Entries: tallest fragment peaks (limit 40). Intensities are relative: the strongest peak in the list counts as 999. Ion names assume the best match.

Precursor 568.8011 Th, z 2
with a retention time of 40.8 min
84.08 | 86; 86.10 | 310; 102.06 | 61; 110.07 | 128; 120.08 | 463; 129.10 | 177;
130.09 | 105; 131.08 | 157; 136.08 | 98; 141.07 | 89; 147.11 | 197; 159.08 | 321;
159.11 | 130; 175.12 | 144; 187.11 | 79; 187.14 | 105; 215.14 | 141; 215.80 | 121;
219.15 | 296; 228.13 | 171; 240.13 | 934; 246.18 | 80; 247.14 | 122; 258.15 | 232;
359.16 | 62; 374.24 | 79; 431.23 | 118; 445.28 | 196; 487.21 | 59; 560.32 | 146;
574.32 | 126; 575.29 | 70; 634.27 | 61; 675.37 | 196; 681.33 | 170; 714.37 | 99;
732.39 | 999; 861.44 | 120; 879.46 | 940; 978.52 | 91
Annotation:
  147.11 y1 +K
  246.18 y2 +V
  374.24 y3 +Q
  445.28 y4 +A
  574.32 y5 +E
  675.37 y6 +T
  732.39 y7 +G
  879.46 y8 +F
  978.52 y9 +V
  159.08 b2 +AS
  258.15 b3 +V
  129.10 y1-18
  130.09 y1-17
  861.44 y8-18
  431.23 y8-18(2+)
  141.07 b2-18
  240.13 b3-18
  131.08 a2
  159.11 internal SV-28
  187.11 internal SV
  219.15 internal VF-28
  228.13 internal QV
  247.14 internal VF
  359.16 internal GTEA
  84.08 imm. K-17
  102.06 imm. E
  120.08 imm. F
Potential peptides: {"ASVFGTEAQVK": "99%"}
Modifications: none
Formula: C50H81N13O17
Monoisotopic mass: 1135.5873 Da
Matched intensity: 80%
Bond coverage: 9 of 10
Order not fixed by the main ion series: A1-S2

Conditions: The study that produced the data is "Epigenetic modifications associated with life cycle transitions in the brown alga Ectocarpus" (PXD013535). Sample organism: Ectocarpus siliculosus. Protein cleavage by trypsin. Measured on Q Exactive HF-X (HCD).